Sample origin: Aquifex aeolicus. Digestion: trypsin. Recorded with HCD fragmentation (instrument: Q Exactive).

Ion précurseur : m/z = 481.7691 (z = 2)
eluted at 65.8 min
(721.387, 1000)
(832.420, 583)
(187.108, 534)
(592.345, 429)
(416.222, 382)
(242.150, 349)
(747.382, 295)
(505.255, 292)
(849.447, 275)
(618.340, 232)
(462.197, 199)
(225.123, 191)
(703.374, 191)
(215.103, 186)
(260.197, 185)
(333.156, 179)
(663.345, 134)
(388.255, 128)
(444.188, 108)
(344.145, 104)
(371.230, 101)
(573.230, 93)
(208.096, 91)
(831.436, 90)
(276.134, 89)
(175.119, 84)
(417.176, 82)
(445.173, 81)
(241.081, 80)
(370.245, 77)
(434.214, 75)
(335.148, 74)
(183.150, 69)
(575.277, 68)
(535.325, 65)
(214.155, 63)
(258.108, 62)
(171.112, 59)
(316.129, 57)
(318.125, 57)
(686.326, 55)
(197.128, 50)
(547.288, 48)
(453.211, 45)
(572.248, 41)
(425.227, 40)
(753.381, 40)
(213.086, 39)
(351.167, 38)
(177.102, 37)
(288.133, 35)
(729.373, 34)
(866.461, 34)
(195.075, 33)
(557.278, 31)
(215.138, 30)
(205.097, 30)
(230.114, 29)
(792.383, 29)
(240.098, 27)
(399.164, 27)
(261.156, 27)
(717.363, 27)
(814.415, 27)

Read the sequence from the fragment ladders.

Neutral precursor mass: 961.524 Da, from m/z 481.7691 at charge 2+.

y series, C-terminal residue first, counted from water plus a proton (19.018):
y2 260.197: +241.179 = tentatively K + L/I, order unknown
y3 388.255: +128.058 = Q
y4 535.325: +147.070 = F
y5 592.345: +57.020 = G
y6 721.387: +129.042 = E
y7 849.447: +128.060 = Q
Mass difference, last y ion to MH+: 113.08 = L/I

With a proton (1.007) as the starting point, the b ladder from the N-terminus reads:
b2 242.150: +241.143 = tentatively L/I + Q, order unknown
b? 575.277: +333.127 = tentatively M(+15.99) + W, order unknown
From the last b ion up to MH+ less water: 369.24 = a gap that this step does not resolve

Reading, N- to C-terminus: LQEGFQ{241.179} (unresolved stretches are given as masses). L stands for leucine or isoleucine, which have the same mass.

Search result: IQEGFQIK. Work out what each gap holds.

241.179 = IK (calculated 241.179)
The whole peptide comes to 961.523 Da, against 961.524 measured.

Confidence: 99%
Matched peaks: 260.197 = y2+; 388.255 = y3+; 535.325 = y4+; 592.345 = y5+; 721.387 = y6+; 849.447 = y7+; 425.227 = y7++; 242.150 = b2+; 575.277 = b5+; 370.245 = y3-H2O+; 371.230 = y3-NH3+; 703.374 = y6-H2O+; 831.436 = y7-H2O+; 832.420 = y7-NH3+; 416.222 = y7-H2O++; 225.123 = b2-NH3+; 214.155 = a2+; 547.288 = a5+; 177.102 = internal GF-CO; 205.097 = internal GF; 230.114 = internal QE-CO; 240.098 = internal QE-H2O; 258.108 = internal QE; 276.134 = internal FQ; 333.156 = internal GFQ; 462.197 = internal QEGF